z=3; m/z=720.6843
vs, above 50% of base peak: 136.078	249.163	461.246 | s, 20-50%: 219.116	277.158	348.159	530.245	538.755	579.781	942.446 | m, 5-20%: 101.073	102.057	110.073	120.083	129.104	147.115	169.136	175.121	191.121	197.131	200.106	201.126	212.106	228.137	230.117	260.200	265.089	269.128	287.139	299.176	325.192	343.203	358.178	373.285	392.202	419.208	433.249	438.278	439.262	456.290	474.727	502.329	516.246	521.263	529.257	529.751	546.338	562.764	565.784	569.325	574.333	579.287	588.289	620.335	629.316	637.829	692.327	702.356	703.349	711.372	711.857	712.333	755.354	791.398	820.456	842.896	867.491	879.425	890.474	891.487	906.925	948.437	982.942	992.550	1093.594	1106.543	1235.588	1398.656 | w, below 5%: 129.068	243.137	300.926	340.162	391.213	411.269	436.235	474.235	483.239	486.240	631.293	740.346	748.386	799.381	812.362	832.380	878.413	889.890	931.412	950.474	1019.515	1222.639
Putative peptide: YLAGASAQYESEVVYHNMK (99%)
Share of listed intensity explained: 40%
Cleavages seen: 15 of 18
Observed mass: 2159.031 Da
What each peak is: y1 (147.115); y3 (392.202); y4 (529.257); y5 (692.327); y6 (791.398); y7 (890.474); y8 (1019.515); y9 (1106.543); y10 (1235.588); y11 (1398.656); y13 2+ (799.381); y14 2+ (842.896); y15 2+ (878.413); y16 2+ (906.925); y17 2+ (942.446); b2 (277.158); y1-H2O (129.104); y12-NH3 2+ (755.354); a2 (249.163); int AGA (200.106); int ASA-H2O (212.106); int ASA (230.117); int SAQ-H2O (269.128); int SAQ (287.139); int ASAQ (358.178); Q immonium (101.073); E immonium (102.057); H immonium (110.073); Y immonium (136.078)

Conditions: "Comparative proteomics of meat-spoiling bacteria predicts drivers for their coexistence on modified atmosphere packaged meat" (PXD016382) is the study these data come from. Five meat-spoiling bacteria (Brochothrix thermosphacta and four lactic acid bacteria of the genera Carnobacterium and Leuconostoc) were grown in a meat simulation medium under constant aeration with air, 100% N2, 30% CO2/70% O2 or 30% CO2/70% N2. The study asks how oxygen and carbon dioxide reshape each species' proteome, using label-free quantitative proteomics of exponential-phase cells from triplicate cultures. Digest: trypsin. Recorded with HCD fragmentation (instrument: Q Exactive HF-X).